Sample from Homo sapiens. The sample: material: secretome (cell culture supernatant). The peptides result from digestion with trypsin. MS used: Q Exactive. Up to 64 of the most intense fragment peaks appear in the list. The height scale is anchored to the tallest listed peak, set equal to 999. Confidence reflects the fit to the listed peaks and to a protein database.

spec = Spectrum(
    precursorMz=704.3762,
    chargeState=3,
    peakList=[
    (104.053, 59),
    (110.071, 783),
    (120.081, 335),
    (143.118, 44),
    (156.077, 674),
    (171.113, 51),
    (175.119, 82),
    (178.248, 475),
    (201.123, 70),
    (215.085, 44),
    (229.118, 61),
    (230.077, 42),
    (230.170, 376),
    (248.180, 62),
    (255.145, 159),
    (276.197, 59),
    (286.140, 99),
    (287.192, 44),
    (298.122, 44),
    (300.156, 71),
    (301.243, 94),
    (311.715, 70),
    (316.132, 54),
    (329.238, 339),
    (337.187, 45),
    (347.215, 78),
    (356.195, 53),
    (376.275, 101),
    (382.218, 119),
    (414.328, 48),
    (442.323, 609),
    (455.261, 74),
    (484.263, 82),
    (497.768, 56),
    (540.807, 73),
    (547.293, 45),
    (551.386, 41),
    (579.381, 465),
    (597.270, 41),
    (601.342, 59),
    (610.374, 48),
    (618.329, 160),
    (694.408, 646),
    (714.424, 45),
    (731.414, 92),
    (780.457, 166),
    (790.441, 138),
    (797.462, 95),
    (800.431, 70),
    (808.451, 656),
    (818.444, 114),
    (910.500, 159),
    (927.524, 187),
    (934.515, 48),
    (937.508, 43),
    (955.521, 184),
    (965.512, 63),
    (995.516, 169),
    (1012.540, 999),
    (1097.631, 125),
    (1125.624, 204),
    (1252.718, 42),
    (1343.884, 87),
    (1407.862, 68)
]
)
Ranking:
1. [TMT6plex]-VIHDNFGIVEGLMTTVH | very strong
Mods: a TMT 6/10/11-plex tag on the N-terminus
Calculated mass: 2110.1084 Da
Matched intensity: 75%
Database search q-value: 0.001
From protein: Glyceraldehyde-3-phosphate dehydrogenase (GAPDH, P04406)
Residues: 163-179
Organism: Homo sapiens
Termini: one end was not made by the enzyme
Residues whose order the peaks leave open: V9-T14
Marked peaks:
  104.053 immonium M
  110.071 immonium H
  120.081 immonium F
  143.118 internal GI-CO
  156.077 y1
  171.113 internal GI
  201.123 internal TV
  229.118 internal VE
  230.077 internal DN
  230.170 intact tag
  255.145 y2
  286.140 internal VEG
  300.156 internal EGL
  301.243 a1
  329.238 b1
  356.195 y3
  414.328 a2
  442.323 b2
  497.768 b7-H2O²⁺
  551.386 a3
  579.381 b3
  694.408 b4
  780.457 a5
  790.441 b5-H2O
  808.451 b5
  927.524 a6
  937.508 b6-H2O
  955.521 b6
  995.516 b7-NH3
  1012.540 b7
  1097.631 a8
  1125.624 b8